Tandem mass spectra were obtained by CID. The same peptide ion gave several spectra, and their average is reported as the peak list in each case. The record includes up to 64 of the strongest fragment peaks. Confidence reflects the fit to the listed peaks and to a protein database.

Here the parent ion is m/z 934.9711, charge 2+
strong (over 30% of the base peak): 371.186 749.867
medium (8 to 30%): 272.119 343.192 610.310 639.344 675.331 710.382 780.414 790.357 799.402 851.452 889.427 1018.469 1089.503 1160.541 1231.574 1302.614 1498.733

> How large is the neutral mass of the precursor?
1867.928 Da, where the mass equals 2 times (m/z − 1.00728).

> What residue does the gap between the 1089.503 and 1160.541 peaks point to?
The peaks are 71.038 apart, matching alanine (A) with residue mass 71.037.

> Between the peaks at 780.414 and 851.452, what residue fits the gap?
The gap comes to 71.038. The residue that fits is alanine (A), residue mass 71.037.

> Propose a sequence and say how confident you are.
#1 AAEVPVAAAAEVDQADVSR	99%

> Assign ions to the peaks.
y15++ = 749.87, b4 = 371.19, b3 = 272.12, y15 = 1498.73, y10 = 1089.50, b9 = 780.41, y11 = 1160.54, y7 = 790.36, y9 = 1018.47, y12 = 1231.57, y16++ = 799.40, y8 = 889.43, a4 = 343.19, b10 = 851.45, y13 = 1302.61, y6 = 675.33

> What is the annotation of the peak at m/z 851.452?
m/z: 851.452 | Ion: b10 | Description: the first 10 residues (AAEVPVAAAA), charge 1+

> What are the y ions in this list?
y6, y7, y8, y9, y10, y11, y12, y13, y15 and y16.